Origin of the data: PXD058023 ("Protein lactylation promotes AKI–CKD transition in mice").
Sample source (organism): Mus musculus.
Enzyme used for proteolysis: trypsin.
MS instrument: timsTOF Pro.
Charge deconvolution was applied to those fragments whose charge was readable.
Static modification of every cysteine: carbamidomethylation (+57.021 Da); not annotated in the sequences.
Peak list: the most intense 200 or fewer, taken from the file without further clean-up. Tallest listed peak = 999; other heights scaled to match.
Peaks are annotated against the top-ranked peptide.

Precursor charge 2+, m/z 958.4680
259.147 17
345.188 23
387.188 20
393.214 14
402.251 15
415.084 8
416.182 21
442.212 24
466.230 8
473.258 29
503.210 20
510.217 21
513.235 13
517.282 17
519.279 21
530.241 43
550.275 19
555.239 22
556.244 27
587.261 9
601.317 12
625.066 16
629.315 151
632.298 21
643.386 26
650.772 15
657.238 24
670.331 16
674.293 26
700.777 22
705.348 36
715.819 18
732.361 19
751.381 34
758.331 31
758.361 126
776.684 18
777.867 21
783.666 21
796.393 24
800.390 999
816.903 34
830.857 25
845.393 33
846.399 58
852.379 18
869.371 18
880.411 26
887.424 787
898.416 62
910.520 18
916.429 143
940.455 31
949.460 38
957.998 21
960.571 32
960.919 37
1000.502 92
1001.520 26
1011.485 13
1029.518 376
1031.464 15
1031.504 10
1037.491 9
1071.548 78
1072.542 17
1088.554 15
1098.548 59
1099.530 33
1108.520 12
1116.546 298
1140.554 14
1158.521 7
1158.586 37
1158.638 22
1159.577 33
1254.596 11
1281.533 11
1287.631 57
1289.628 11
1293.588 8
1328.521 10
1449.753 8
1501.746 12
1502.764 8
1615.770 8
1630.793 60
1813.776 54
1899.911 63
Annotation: y3 402.25 | y4 517.28 | a5 601.32 | b5 629.32 | y13²⁺ 751.38 | b6 758.36 | y7 800.39 | b7 845.39 | y8 887.42 | b8-H2O 898.42 | b8 916.43 | parent-H2O²⁺ 949.46 | y9 1000.50 | a9 1001.52 | b9-H2O 1011.49 | b9 1029.52 | y10 1071.55 | a10 1088.55 | b10-H2O 1098.55 | b10-NH3 1099.53 | b10 1116.55 | y11-H2O 1140.55 | y11 1158.59 | y12 1287.63 | y13 1501.75 | y14 1630.79
Suggested sequence: DAVEK(hib)ESALSPGEDVQR 0.90
Monoisotopic mass: 1914.9171 Da
Intensity explained: 73%
Organism: Mus musculus
Observed mass: 1914.921 Da
Residues whose order the peaks leave open: D1-V3, P11-E13, V15-R17